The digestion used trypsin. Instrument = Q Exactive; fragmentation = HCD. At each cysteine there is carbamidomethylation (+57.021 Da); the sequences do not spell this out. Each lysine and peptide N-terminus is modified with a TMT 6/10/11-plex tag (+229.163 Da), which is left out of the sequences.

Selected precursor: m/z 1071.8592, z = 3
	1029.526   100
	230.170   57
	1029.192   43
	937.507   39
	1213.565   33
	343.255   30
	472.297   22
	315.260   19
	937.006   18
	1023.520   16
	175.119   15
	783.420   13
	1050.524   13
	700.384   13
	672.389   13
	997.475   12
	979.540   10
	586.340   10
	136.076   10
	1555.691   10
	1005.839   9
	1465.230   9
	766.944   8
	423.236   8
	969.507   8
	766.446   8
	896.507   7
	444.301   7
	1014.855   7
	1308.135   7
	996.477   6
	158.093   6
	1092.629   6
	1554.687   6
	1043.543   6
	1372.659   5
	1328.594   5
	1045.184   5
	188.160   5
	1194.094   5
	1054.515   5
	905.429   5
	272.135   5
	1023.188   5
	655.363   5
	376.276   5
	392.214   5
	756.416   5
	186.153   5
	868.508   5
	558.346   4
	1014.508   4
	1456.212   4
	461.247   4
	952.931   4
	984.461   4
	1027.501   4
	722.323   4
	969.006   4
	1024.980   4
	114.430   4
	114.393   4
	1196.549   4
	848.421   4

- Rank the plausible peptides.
  LENNM[Oxidation]LM[Oxidation]LPSVRPEDAGTYVCTATNR - confident

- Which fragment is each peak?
  175.119: y1; 461.247: y4; 722.323: y6; 984.461: y8; 1213.565: y11; 1328.594: y12; 1554.687: y14; 905.429: y16++; 997.475: y18++; 343.255: b1; 472.297: b2; 586.340: b3; 700.384: b4; 158.093: y1-NH3; 272.135: y2-NH3; 1196.549: y11-NH3; 783.420: b5-CH4SO; 896.507: b6-CH4SO; 1043.543: b7-CH4SO; 315.260: a1; 444.301: a2; 558.346: a3; 672.389: a4; 1050.524: precursor-CH4SO+++; 136.076: Imm-Y; 230.170: intact tag; 1555.691: y14 M+1

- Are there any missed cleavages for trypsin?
  No, none.

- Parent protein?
  Basement membrane-specific heparan sulfate proteoglycan core protein (Hspg2, Q05793), residues 2942 to 2967.

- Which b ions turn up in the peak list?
  b1, b2, b3 and b4.